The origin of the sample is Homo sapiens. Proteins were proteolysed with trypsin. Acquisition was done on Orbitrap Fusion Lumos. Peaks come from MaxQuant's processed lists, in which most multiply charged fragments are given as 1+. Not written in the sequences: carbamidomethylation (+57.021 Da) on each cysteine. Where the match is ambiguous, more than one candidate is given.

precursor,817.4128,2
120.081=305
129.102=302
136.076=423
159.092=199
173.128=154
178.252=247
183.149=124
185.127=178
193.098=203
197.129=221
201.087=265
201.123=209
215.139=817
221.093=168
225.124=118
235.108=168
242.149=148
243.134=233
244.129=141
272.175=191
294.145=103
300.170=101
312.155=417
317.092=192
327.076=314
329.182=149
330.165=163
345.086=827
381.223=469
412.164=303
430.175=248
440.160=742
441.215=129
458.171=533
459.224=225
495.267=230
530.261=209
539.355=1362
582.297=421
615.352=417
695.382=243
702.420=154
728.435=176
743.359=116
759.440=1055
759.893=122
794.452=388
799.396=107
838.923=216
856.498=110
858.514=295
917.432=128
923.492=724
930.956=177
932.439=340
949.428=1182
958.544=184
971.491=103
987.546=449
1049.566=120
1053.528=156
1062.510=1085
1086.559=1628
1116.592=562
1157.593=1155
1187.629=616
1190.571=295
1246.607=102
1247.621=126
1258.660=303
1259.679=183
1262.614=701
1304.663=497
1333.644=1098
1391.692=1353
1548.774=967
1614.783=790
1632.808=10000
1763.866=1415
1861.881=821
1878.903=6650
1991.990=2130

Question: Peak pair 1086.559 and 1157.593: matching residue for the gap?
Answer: The interval measures 71.034 and matches alanine (A), residue mass 71.037.

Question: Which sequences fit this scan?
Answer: EISFAYEVLSNPEK[+8.0142] (0.99)

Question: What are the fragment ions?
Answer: immonium F = 120.081; immonium Y = 136.076; a2 = 215.139; b2-H2O = 225.124; b2 = 243.134; b3-H2O = 312.155; b3 = 330.165; y3 = 381.223; b4-H2O = 459.224; y4 = 495.267; b5-H2O = 530.261; y5 = 582.297; y6 = 695.382; y7 = 794.452; y8 = 923.492; y9 = 1086.559; y10 = 1157.593; y11 = 1304.663; y12 = 1391.692

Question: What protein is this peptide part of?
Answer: DnaJ homolog subfamily A member 2 (DNAJA2, O60884), residues 49 to 62.